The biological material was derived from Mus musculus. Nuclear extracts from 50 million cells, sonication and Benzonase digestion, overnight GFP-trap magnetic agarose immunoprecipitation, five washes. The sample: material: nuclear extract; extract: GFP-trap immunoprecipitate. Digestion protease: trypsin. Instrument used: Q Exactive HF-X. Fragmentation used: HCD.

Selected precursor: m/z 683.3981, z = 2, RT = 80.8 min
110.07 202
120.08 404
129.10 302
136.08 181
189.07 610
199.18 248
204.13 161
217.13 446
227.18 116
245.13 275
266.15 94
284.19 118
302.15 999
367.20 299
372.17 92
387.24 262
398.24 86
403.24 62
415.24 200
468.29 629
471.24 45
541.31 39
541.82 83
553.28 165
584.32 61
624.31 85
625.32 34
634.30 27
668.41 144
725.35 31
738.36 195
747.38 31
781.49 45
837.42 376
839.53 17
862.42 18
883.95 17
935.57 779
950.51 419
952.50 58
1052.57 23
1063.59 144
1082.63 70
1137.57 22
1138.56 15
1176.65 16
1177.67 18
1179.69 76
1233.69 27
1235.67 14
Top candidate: VSPFPGLSIPVPR
Conf.: secure
Calculated monoisotopic mass: 1364.7816 Da | Share of listed intensity explained: 26% | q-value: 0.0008 | Source protein: Chromodomain helicase DNA binding protein 8 (Chd8, F7AL76) | Residues: 181-193 | Species: Mus musculus | Order not shown by the fragments: V1-S2, P5-G6, S8-I9, P10-R13
Marked peaks: 468.29 [y(4)], 668.41 [y(6)], 781.49 [y(7)], 935.57 [y(9)], 1082.63 [y(10)], 541.82 [y(10)²⁺], 1179.69 [y(11)], 266.15 [b(3)-H2O], 120.08 [F immonium]
Likely also present: MGLIIVNAWYGK/2 at m/z 682.87, with 189.07 [b(2)], 204.13 [y(2)], 302.15 [b(3)], 367.20 [y(3)], 415.24 [b(4)], 553.28 [y(4)], 624.31 [y(5)], 738.36 [y(6)], 837.42 [y(7)], 950.51 [y(8)], 1063.59 [y(9)], 1233.69 [y(11)]